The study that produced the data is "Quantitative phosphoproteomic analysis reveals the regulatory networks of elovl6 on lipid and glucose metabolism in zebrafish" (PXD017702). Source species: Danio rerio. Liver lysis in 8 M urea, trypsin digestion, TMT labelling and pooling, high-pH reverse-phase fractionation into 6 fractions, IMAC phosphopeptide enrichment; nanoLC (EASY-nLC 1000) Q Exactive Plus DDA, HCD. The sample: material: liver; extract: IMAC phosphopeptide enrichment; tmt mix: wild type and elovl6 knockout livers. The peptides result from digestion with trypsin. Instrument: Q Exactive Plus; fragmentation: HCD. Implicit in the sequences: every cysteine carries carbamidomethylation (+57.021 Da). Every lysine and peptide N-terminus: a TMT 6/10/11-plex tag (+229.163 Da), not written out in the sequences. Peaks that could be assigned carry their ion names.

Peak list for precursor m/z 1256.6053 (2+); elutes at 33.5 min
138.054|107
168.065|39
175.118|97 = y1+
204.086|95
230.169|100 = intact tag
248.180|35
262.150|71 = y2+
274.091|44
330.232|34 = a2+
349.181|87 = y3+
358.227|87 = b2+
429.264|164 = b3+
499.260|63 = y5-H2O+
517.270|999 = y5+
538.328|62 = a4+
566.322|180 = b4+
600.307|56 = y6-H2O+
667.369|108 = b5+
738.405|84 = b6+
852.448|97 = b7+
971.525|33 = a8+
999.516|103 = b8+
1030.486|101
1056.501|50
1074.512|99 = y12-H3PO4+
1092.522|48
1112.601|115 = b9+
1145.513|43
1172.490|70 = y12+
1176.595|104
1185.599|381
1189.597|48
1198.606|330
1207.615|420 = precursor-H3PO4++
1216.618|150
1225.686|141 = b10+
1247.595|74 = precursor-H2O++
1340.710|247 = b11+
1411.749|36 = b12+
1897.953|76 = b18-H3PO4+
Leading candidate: GAAHTANFLLN[+0.9840]ASGGT[+79.9663]TTPASSR
Confidence: 90%
Calculated mass: 2511.1958 Da | Error: +0.1 ppm | Explained intensity: 70% | Bond coverage: 15 of 22 | Protein: ATP-citrate synthase isoform X1 (aclya, A0AC58ILN4) | Observed mass: 2511.196 Da | Order taken from the database: G1-A2, S13-T18, P19-A20